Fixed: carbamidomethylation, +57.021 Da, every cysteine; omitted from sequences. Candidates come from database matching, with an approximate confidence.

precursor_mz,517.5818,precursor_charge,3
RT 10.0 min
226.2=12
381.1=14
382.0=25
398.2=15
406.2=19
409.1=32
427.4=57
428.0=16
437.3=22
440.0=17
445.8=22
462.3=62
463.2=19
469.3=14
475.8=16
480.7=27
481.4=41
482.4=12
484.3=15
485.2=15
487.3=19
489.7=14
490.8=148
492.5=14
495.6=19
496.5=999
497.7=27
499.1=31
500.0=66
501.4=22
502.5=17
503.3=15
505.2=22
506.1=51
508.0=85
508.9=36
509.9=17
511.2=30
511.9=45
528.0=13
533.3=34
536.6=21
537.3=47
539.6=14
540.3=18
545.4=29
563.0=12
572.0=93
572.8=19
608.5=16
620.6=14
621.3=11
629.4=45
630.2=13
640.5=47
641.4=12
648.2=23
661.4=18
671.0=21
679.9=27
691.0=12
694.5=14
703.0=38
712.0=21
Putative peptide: (pyro)-QCHKPQQQAPAM(ox)K
Assignment confidence: very high, 99%
PTMs: cyclisation to pyroglutamate on the N-terminus and oxidation on M12
Calculated mass: 1549.7130 Da
Bonds covered: 8 of 12
Order not fixed by the main ion series: Q1-C2, P5-Q7, P10-A11
Identified fragments: 462.3: y4 | 533.3: y5 | 508.0: y9++ | 572.0: y10++ | 640.5: y11++ | 409.1: b3 | 537.3: b4 | 445.8: b7++ | 545.4: b9++ | 629.4: b11++ | 703.0: b12++ | 463.2: y4 M+1

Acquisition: Sample details: run type: standard; material: synthetic tryptic peptide pool. MS/MS on Orbitrap Fusion ETD, fragmentation by CID. Fragments were measured at unit resolution, so match them within 0.5 m/z. Sample: chemically synthesised peptides.